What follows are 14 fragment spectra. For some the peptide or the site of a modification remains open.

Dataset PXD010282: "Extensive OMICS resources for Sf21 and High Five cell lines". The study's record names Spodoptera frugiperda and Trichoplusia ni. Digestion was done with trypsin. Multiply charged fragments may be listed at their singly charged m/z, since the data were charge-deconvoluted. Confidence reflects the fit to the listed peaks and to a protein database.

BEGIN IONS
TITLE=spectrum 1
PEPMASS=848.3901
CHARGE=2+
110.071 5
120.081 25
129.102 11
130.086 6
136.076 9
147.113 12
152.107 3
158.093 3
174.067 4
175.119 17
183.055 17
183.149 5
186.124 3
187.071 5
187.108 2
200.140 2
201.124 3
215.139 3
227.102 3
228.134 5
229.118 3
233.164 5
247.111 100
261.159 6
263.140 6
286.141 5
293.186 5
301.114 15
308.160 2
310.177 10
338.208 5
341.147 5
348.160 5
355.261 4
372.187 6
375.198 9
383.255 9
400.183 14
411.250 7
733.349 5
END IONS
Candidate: DANVLFMQSDGGLTPM (75%)
Precursor neutral mass: 1694.766 Da
Explained peaks:
imm F 120.081
b2 187.071
internal-LT 215.139
internal-GGL 228.134
internal-LF-CO 233.164
y2 247.111
internal-LF 261.159
b3 301.114
y3 348.160
a4 372.187
b4 400.183

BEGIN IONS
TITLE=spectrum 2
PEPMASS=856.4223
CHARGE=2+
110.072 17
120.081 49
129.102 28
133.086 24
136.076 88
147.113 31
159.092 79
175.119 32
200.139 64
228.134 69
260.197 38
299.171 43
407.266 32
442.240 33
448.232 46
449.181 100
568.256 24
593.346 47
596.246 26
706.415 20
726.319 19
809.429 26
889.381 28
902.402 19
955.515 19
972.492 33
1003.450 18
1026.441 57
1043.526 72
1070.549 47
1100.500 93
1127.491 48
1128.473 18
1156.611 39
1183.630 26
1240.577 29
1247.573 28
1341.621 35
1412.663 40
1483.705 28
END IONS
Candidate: NLAATLTHYYDSWR as its M+1 isotope (90%)
Precursor neutral mass: 1710.830 Da (M+1 peak)
Explained peaks:
imm H 110.072
imm Y 136.076
imm W 159.092
y1 175.119
a2 200.139
b2 228.134
b3 299.171
y3 448.232
y5 726.319
y6 889.381
y7 1026.441
y8 1127.491
y9 1240.577
y10 1341.621
y11 1412.663
y12 1483.705

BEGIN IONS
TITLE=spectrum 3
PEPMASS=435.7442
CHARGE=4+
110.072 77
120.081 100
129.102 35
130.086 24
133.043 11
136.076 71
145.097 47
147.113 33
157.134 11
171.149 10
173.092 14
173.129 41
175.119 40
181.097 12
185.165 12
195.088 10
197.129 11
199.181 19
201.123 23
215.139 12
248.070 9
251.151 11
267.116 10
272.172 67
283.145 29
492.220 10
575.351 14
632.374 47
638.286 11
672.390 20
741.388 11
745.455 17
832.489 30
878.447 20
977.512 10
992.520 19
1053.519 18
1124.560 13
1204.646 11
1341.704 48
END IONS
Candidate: TALIHGGLVHGLH(+15.99)EAAK (35%)
Precursor neutral mass: 1738.948 Da
Explained peaks:
imm H 110.072
y1-H2O 129.102
y1-NH3 130.086
y3++ 145.097
y1 147.113
b2 173.092
y2-NH3 201.123
y7 741.388
y8 878.447
y9 977.512
y12 1204.646
y13 1341.704

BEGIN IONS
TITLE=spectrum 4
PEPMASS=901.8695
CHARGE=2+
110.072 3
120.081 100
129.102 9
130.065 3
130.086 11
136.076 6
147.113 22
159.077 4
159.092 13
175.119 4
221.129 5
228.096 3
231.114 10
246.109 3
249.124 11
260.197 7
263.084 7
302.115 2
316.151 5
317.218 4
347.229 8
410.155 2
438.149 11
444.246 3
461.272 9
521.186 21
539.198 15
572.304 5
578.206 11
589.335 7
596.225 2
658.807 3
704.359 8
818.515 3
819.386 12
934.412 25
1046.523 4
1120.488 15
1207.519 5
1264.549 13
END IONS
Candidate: C(+39.99)FFTGSWDDDQNSIK (70%)
Precursor neutral mass: 1801.724 Da
Explained peaks:
imm F 120.081
y1-H2O 129.102
y1-NH3 130.086
y1 147.113
internal-TG 159.077
imm W 159.092
internal-FT-CO 221.129
internal-TGS-H2O 228.096
internal-FT-H2O 231.114
internal-TGS 246.109
internal-FT 249.124
y2 260.197
a2 263.084
internal-WD 302.115
y3 347.229
a3 410.155
b3 438.149
y4-NH3 444.246
y4 461.272
b4-H2O 521.186
b4 539.198
y5-NH3 572.304
b5-H2O 578.206
y5 589.335
y6 704.359
y7 819.386
y8 934.412
y9 1120.488
y10 1207.519
y11 1264.549

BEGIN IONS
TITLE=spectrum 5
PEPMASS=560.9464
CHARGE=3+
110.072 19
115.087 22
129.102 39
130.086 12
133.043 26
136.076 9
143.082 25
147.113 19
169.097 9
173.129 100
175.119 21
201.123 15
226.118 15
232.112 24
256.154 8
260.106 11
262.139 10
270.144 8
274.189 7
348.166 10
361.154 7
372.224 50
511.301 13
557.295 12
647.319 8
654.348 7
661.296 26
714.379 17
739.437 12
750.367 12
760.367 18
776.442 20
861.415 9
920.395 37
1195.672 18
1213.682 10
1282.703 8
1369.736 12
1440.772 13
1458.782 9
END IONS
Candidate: AAASSPPRS(+79.97)PPAPAAPR (40%) / AAASS(+79.97)PPRSPPAPAAPR (25%)
The peaks do not settle the modification site.
Precursor neutral mass: 1679.817 Da
Explained peaks for the leading candidate:
a2 115.087
b2 143.082
y1 175.119
y5++ 256.154
y5 511.301
b14-NH3++ 661.296
y8 776.442
y12-H3PO4 1195.672
y13-H3PO4 1282.703
y14-H3PO4 1369.736
y15-H3PO4 1440.772

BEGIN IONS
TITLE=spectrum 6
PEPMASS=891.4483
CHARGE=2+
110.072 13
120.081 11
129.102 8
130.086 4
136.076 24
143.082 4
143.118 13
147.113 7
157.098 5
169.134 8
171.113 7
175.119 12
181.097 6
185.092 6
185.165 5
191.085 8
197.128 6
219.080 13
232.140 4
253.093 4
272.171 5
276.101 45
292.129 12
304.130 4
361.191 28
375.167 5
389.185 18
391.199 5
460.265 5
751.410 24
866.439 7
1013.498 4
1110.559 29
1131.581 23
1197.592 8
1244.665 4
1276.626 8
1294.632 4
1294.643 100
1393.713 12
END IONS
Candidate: SMGIVPSPFDSYLVNR (99%)
Precursor neutral mass: 1780.882 Da
Explained peaks:
imm F 120.081
imm Y 136.076
internal-GI-CO 143.118
internal-PS-CO 157.098
internal-VP-CO 169.134
internal-GI 171.113
y1 175.119
internal-PS 185.092
a2 191.085
internal-VP 197.128
b2 219.080
b3 276.101
a4 361.191
b4 389.185
y6 751.410
y7 866.439
y8 1013.498
y9 1110.559
y10 1197.592
y11-H2O 1276.626
y11 1294.643
y12 1393.713

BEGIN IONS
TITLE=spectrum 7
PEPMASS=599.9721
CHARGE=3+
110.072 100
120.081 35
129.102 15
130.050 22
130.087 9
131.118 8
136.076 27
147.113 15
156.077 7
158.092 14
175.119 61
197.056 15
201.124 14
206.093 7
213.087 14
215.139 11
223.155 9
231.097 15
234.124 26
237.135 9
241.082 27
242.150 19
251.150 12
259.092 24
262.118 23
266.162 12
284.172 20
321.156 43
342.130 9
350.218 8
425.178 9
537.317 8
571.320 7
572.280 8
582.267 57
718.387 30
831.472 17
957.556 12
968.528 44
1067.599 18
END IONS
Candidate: (+27.99)-TEEETLVHIFSSLHK (70%) / TEEET(+27.99)LVHIFSSLHK (5%)
The peaks do not settle the modification site.
Precursor neutral mass: 1796.894 Da
Explained peaks for the leading candidate:
imm H 110.072
imm F 120.081
y1-H2O 129.102
b1 130.050
y1-NH3 130.087
y1 147.113
internal-SL 201.124
internal-TL 215.139
internal-HI-CO 223.155
a2 231.097
internal-VH 237.135
b2-H2O 241.082
internal-HI 251.150
b2 259.092
y2-H2O 266.162
y2 284.172
internal-LVH 350.218
y5 571.320
y6 718.387
y7 831.472
y8 968.528
y9 1067.599

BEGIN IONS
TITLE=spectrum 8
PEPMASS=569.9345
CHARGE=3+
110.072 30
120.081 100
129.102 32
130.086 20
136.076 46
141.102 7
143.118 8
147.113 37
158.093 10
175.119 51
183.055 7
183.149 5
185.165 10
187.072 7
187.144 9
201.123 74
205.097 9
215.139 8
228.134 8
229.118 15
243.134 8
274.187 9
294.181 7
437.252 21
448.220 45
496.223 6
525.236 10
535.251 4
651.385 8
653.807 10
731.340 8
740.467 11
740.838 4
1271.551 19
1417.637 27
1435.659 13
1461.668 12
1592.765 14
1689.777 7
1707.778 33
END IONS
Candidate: DIEVTALNVYDYVR and a calcium ion in place of two protons (+37.947 Da), position not fixed by the fragments (40%)
Precursor neutral mass: 1706.782 Da
Explained peaks:
imm Y 136.076
y1-NH3 158.093
y1 175.119
a2 201.123
b2 229.118
y2 274.187
y3 437.252
y12-H2O++ 731.340
b11 1271.551
y12-H2O 1461.668
y13 1592.765

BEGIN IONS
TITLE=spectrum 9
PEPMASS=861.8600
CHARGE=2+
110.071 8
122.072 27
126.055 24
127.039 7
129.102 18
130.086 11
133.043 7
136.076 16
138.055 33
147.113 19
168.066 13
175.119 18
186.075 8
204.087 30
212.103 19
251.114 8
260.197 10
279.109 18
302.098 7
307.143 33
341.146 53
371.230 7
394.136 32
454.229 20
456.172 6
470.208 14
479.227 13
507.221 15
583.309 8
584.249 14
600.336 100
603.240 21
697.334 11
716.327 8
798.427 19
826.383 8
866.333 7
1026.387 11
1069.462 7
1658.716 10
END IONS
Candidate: (+27.99)-HEDIMNEELNYC(+57.02)K (85%)
Precursor neutral mass: 1721.705 Da
Explained peaks:
imm H 110.071
y1-H2O 129.102
y1-NH3 130.086
imm C(cam) 133.043
imm Y 136.076
y1 147.113
y2 307.143
y3 470.208
y4 584.249
y5 697.334
y6 826.383
b8 1026.387
y8 1069.462

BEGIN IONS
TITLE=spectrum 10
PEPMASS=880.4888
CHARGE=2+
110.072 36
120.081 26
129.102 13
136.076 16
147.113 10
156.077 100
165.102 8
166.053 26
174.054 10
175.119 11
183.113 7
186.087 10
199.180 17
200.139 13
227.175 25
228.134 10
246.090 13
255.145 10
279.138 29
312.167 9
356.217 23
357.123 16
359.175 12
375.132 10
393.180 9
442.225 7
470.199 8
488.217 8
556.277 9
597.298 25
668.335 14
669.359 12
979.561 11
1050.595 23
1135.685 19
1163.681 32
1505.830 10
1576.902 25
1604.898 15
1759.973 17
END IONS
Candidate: EIRPGDVVLALPSTGVH (90%)
Precursor neutral mass: 1758.963 Da
Explained peaks:
imm H 110.072
y1 156.077
y2 255.145
y3 312.167
y6 597.298
b6 668.335
b9 979.561
b10 1050.595
a11 1135.685
b11 1163.681
b15 1505.830
a16 1576.902
b16 1604.898
prec 1759.973

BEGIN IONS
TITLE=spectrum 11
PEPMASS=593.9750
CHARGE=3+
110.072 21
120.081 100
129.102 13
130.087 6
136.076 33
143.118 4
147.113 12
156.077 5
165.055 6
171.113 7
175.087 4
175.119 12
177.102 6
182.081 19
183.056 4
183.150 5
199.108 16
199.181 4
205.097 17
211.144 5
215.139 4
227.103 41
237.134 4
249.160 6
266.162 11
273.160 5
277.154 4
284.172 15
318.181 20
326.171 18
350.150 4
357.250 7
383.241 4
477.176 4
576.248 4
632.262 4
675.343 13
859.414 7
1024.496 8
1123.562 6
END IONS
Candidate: FGLLPEVFW(+15.99)YEVHK (75%)
Precursor neutral mass: 1778.903 Da
Explained peaks:
imm H 110.072
imm F 120.081
y1-H2O 129.102
y1-NH3 130.087
imm Y 136.076
internal-GL-CO 143.118
y1 147.113
internal-GL 171.113
a2 177.102
internal-LP-CO 183.150
internal-PE-CO 199.108
b2 205.097
internal-LP 211.144
internal-PE 227.103
internal-VH 237.134
y2-H2O 266.162
y2 284.172
b3 318.181
internal-PEV 326.171
internal-FW(+15.99) 350.150
y3 383.241
y5 675.343
y6-H2O 859.414
y7 1024.496
y8 1123.562

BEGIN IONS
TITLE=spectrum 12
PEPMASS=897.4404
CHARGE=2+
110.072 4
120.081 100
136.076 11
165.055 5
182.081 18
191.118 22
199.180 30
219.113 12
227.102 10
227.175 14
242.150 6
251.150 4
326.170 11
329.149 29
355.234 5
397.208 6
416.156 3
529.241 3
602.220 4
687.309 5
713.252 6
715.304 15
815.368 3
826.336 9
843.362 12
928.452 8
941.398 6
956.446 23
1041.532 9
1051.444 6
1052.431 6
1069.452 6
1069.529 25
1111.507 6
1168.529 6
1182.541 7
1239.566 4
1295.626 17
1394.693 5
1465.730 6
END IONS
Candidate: ILQGEYDHLPEVAFY (99%)
Precursor neutral mass: 1792.866 Da
Explained peaks:
imm H 110.072
imm F 120.081
imm Y 136.076
y1 182.081
internal-AF-CO 191.118
a2 199.180
internal-AF 219.113
internal-PE 227.102
b2 227.175
internal-LQ 242.150
internal-HL 251.150
internal-PEV 326.170
y2 329.149
b3 355.234
internal-PEVA 397.208
internal-YDH 416.156
internal-YDHL 529.241
a8 928.452
b8 956.446
a9 1041.532
b9 1069.529
b11 1295.626
b12 1394.693
b13 1465.730

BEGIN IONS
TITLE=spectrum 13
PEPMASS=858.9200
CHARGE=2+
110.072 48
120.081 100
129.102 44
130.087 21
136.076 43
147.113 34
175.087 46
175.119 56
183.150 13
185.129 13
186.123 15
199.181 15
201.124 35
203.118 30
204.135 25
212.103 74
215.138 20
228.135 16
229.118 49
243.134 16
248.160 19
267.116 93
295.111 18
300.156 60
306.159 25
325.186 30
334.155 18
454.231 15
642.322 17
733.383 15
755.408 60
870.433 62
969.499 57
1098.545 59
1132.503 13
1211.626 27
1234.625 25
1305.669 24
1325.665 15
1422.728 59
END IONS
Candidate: M(+15.99)FPNLEVDID(-18.01)GELAR (70%) / M(+15.99)FPNLEVDIDGE(-18.01)LAR (10%)
The peaks do not settle the modification site.
Precursor neutral mass: 1715.825 Da
Explained peaks for the leading candidate:
imm F 120.081
y1 175.119
internal-LA 185.129
internal-EV-CO 201.124
internal-PN 212.103
internal-LE-CO 215.138
internal-NL 228.135
internal-EV 229.118
internal-LE 243.134
a2 267.116
b2 295.111
internal-GEL 300.156
internal-PNL 325.186
internal-PNLE 454.231
y6 642.322
y7 755.408
y8 870.433
y9 969.499
y10 1098.545
y11 1211.626
y12 1325.665
y13 1422.728

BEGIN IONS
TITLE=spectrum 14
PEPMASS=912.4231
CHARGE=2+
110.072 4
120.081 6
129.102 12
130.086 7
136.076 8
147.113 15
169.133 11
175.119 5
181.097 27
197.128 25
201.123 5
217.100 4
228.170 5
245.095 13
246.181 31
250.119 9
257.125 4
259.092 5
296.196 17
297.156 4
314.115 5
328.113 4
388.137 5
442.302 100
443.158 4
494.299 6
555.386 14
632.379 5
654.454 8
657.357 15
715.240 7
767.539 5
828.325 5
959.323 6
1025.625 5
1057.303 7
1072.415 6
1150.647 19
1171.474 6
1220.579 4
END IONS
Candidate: M(+15.99)PS(+79.97)EEEEEIVIPVVK (95%)
Precursor neutral mass: 1822.832 Da
Explained peaks:
y1-H2O 129.102
y1-NH3 130.086
y1 147.113
internal-PV-CO 169.133
b2-CH4SO 181.097
internal-PV 197.128
a2 217.100
y2-H2O 228.170
b2 245.095
y2 246.181
internal-EE 259.092
internal-PVV 296.196
b3-H3PO4 314.115
internal-EEE 388.137
y4 442.302
b4-H3PO4 443.158
y5 555.386
y6 654.454
y7 767.539
b8-H3PO4 959.323
y9 1025.625
b8 1057.303
b9-H3PO4 1072.415
b10-H3PO4 1171.474